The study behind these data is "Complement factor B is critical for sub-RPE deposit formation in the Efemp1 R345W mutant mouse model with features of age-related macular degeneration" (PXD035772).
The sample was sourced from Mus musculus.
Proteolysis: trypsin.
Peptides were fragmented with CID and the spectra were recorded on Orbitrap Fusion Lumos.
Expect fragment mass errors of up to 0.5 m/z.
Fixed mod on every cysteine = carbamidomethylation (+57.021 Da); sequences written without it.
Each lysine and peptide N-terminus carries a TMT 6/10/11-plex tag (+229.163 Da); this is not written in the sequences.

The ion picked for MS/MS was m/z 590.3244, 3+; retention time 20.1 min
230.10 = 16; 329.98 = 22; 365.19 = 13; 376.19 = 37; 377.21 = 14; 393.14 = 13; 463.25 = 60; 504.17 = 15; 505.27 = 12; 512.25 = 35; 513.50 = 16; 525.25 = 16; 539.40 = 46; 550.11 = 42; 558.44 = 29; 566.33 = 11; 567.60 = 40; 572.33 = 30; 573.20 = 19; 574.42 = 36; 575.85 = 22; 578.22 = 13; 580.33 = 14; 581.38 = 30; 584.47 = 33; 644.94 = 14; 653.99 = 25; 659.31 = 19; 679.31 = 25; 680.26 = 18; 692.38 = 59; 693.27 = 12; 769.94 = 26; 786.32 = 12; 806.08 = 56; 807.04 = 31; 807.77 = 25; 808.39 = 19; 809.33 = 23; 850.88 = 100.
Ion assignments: y1 = 376.19, y2 = 463.25, b7^2+ = 539.40, parent-18^3+ = 584.47, b9-18^2+ = 644.94, b9^2+ = 653.99, y4 = 692.38, y4 13C = 693.27
Best match: RPQYSSETQSK
Estimated probability: 90%
Formula: C70[13C]8H127N19[15N]2O25; Monoisotopic mass: 1767.9521 Da; Precursor error: -0.4 ppm; Backbone bonds with an ion: 3 of 10; Observed mass: 1767.951 Da; Stretches of unproven order: R1-E7, T8-Q9